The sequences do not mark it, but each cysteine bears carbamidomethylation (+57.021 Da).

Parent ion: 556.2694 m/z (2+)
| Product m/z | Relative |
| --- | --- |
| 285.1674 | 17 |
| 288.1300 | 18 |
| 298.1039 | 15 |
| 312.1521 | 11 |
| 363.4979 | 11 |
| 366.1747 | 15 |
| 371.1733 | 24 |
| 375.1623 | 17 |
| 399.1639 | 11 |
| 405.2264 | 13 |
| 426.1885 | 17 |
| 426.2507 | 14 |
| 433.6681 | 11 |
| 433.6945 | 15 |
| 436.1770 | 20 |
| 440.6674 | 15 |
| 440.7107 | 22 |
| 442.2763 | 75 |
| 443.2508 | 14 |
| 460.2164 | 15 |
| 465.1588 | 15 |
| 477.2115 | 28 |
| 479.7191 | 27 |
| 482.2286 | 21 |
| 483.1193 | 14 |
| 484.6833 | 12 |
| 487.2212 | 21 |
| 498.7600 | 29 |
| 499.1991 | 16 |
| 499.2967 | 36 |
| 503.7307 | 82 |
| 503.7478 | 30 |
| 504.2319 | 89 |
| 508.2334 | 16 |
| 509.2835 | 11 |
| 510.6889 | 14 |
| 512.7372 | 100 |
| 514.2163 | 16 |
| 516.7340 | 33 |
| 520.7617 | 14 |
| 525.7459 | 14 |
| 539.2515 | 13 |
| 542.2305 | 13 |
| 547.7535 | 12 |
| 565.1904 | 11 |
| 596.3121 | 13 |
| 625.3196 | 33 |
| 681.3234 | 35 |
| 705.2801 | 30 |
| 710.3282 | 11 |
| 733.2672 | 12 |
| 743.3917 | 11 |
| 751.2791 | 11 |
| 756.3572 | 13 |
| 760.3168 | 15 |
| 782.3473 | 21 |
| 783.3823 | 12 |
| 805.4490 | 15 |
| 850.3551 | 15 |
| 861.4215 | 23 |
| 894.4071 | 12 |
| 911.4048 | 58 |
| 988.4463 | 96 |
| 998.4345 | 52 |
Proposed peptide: LSETDYVER
Probability correct: 90%
Alternatives: nothing close
Modifications: none
Formula: C47H74N12O19
Precursor mass error: +4.4 ppm
Matched intensity: 11%
Taxon: Brucella abortus
Residues whose order the peaks leave open: E3-T4, D5-R9
Fragment assignments:
b3-H2O 312.15
prec-NH3++ 547.75
y5 681.32
y7 911.40
y8 998.43

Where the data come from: The material is from Brucella abortus. Conditions of this sample: material: cell lysate; extract: Strep-tag affinity pull-down of MpcA (MagStrep XT beads). The digesting enzyme was trypsin. Data acquired on timsTOF Pro.